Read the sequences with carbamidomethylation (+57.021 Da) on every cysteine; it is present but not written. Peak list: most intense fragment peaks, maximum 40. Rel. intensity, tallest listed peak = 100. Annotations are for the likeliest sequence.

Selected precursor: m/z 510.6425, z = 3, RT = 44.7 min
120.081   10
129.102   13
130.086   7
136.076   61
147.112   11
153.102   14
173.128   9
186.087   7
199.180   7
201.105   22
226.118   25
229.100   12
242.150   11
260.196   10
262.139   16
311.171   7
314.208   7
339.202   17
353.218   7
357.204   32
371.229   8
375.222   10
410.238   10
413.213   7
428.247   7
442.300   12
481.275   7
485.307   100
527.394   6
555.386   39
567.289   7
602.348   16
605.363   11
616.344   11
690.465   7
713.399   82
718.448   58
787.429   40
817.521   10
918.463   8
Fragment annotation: 147.112 [y1] | 260.196 [y2] | 485.307 [y4] | 616.344 [y5] | 713.399 [y6] | 357.204 [y6²⁺] | 442.300 [b4] | 555.386 [b5] | 718.448 [b6] | 817.521 [b7] | 129.102 [y1-H2O] | 130.086 [y1-NH3] | 371.229 [y3-NH3] | 527.394 [a5] | 201.105 [internal PM-CO] | 226.118 [internal PQ] | 229.100 [internal PM] | 314.208 [internal SII] | 339.202 [internal PQL] | 136.076 [immonium Y]
Top candidate: KSIIIYVPMPQLK
Assignment confidence: 99%
PTMs: none
Calculated mass: 1528.9051 Da
Bonds covered: 8 of 12
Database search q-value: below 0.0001
Observed mass: 1528.906 Da
Order taken from the database: K1-I4, P10-Q11
Likely co-fragmented peptide: IQSVLAMGQNLIDK (3+, m/z 510.62): 242.150 [b2] | 262.139 [y2] | 375.222 [y3] | 428.247 [b4] | 602.348 [y5] | 787.429 [y7] | 918.463 [y8]

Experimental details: This sample is of Nezara viridula origin. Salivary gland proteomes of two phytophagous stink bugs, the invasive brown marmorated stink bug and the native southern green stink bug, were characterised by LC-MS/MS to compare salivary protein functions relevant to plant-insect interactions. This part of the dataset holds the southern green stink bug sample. Sample conditions: material: salivary glands; sex and stage: mature female; extract: soluble protein extract, trypsin digest. Protease used: trypsin. The instrument in this experiment was Q Exactive Plus.